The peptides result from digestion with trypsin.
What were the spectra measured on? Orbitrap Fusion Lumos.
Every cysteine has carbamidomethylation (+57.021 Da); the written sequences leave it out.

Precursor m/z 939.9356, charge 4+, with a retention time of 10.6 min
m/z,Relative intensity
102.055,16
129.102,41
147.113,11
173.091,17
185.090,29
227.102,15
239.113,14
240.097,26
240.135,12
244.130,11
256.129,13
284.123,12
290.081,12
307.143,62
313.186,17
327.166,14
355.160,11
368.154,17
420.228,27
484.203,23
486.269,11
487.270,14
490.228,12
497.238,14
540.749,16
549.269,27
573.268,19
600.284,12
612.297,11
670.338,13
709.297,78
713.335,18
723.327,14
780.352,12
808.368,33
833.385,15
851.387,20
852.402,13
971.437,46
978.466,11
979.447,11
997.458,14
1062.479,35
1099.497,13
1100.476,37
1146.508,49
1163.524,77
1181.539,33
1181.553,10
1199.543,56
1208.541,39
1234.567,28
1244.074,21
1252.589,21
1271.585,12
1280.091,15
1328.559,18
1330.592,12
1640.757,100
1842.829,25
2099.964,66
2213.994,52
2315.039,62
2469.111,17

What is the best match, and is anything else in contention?
1) QQEKPEGAETTAATTNGSLSDPSKEVEYVCELCK [99%]

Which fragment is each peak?
* 102.055 = E immonium
* 129.102 = y1-H2O+
* 147.113 = y1+
* 173.091 = int TA
* 185.090 = int PS
* 227.102 = int PE
* 239.113 = b2-H2O+
* 240.097 = b2-NH3+
* 244.130 = int TAA
* 284.123 = int PEG
* 290.081 = int CE
* 307.143 = y2+
* 313.186 = int PSK
* 355.160 = y5++
* 368.154 = b3-H2O+
* 420.228 = y3+
* 484.203 = int PEGAE
* 490.228 = b9-H2O++
* 497.238 = b4-NH3+
* 540.749 = b10-H2O++
* 549.269 = y4+
* 600.284 = b11++
* 670.338 = int PSKEVE
* 709.297 = y5+
* 713.335 = b14-NH3++
* 723.327 = b6-NH3+
* 780.352 = b7-NH3+
* 808.368 = y6+
* 851.387 = b8-NH3+
* 971.437 = y7+
* 978.466 = y16++
* 979.447 = b9-H2O+
* 997.458 = b9+
* 1100.476 = y8+
* 1181.539 = b11-H2O+
* 1199.543 = b11+
* 1208.541 = y21++
* 1244.074 = y22++
* 1252.589 = b12-H2O+
* 1640.757 = y13+
* 1842.829 = y15+
* 2099.964 = y18+
* 2213.994 = b22+
* 2315.039 = y20+
* 2469.111 = y22-H2O+